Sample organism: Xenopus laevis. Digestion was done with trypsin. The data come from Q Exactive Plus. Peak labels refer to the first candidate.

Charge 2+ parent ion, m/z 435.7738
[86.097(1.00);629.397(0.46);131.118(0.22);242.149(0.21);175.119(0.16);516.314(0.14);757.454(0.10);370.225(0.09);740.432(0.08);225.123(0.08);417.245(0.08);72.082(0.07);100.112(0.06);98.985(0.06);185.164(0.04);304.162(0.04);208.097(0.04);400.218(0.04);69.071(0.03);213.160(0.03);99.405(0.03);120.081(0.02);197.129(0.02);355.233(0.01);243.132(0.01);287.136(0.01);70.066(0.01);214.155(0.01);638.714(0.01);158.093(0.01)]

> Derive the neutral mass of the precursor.
869.533 Da, i.e. (m/z − 1.00728) × 2.

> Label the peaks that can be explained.
- 175.119: y1 +R
- 304.162: y2 +E
- 417.245: y3 +L
- 516.314: y4 +V
- 629.397: y5 +L
- 757.454: y6 +Q
- 242.149: b2 +IQ
- 355.233: b3 +L
- 158.093: y1-NH3
- 287.136: y2-NH3
- 400.218: y3-NH3
- 740.432: y6-NH3
- 370.225: y6-H2O++
- 225.123: b2-NH3
- 214.155: a2
- 185.164: int. LV-CO
- 213.160: int. LV
- 243.132: int. LE
- 72.082: V immonium
- 86.097: L/I immonium

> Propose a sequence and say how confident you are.
IQLVLER, probability 99%

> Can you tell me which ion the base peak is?
The signal at m/z 86.097 is annotated L/I immonium: the immonium ion of leucine or isoleucine.

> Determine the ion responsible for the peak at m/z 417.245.
The peak at m/z 417.245 is the ion y3, which here means the last 3 residues (LER), charge 1+.